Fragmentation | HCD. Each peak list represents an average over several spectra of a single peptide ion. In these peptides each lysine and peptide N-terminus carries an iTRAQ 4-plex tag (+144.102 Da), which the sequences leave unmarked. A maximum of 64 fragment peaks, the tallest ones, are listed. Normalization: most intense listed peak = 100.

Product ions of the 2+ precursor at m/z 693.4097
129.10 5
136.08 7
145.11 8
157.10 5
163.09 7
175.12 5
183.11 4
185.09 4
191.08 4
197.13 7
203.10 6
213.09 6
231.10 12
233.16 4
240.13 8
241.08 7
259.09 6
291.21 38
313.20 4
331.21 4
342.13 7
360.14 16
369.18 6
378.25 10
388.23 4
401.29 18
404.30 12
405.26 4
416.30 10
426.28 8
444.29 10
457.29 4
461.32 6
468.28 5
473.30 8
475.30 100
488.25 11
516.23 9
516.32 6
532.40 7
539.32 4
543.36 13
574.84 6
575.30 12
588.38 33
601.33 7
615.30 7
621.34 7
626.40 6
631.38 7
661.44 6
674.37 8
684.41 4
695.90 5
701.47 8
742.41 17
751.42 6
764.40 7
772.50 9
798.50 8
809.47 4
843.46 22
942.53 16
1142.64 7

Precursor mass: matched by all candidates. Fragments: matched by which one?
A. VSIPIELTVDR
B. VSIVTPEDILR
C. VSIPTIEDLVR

Best fit: B

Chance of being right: 99%
Interpreted peaks: y1 175.12, y3 401.29, y4 516.32, y6 742.41, y7 843.46, y8 942.53, y10 1142.64, b2 331.21, b3 444.29, b4 543.36, b2-18 313.20, b3-18 426.28, b5-18 626.40, a3 416.30, p-18(2+) 684.41, internal PED 342.13, whole tag 145.11